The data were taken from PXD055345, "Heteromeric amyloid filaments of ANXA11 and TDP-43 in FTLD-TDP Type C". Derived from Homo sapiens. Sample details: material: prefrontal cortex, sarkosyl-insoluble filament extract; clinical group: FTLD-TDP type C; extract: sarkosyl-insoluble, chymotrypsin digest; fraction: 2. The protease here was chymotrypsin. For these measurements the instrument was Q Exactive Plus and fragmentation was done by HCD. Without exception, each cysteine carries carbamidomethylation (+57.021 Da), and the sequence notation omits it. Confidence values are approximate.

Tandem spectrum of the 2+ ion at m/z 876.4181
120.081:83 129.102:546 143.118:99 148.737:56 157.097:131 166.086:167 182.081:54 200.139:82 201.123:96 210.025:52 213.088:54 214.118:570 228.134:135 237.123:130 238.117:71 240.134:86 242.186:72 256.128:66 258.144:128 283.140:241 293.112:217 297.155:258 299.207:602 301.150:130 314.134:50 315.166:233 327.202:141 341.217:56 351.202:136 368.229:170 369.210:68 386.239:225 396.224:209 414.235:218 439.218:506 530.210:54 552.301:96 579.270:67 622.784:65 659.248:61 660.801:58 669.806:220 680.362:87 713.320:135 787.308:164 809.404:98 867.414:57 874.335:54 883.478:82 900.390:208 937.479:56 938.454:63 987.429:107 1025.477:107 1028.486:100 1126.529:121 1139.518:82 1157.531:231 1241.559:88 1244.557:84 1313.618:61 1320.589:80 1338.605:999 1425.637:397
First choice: VGGLSPDTSEEQIKEY
How sure: firm
Elemental formula: C75H118N18O30
Theoretical neutral mass: 1750.8261 Da
Precursor mass error: -2.6 ppm
Intensity explained: 69%
Bond coverage: 13 of 15
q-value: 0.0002
From protein: Heterogeneous nuclear ribonucleoprotein D-like (HNRNPDL, O14979)
Location: 237-252
Taxon: Homo sapiens
Labelled peaks: {"1338.605": "y11", "299.207": "a4", "214.118": "b3", "129.102": "a2", "439.218": "y3", "1425.637": "y12", "315.166": "internal GGLS", "386.239": "a5", "669.806": "y11++", "414.235": "b5", "293.112": "y2-H2O", "396.224": "b5-H2O", "327.202": "b4", "713.320": "y12++", "228.134": "internal GGL", "157.097": "b2", "258.144": "internal KE", "1126.529": "y9", "1025.477": "y8", "809.404": "y6", "201.123": "internal LS", "552.301": "y4", "1241.559": "y10", "680.362": "y5", "240.134": "internal KE-H2O", "1320.589": "y11-H2O", "242.186": "internal IK", "938.454": "y7", "659.248": "internal PDTSEE", "1313.618": "b13", "660.801": "y11-H2O++", "867.414": "precursor-H2O++", "213.088": "internal PD", "182.081": "y1", "530.210": "internal PDTSE", "314.134": "internal PDT"}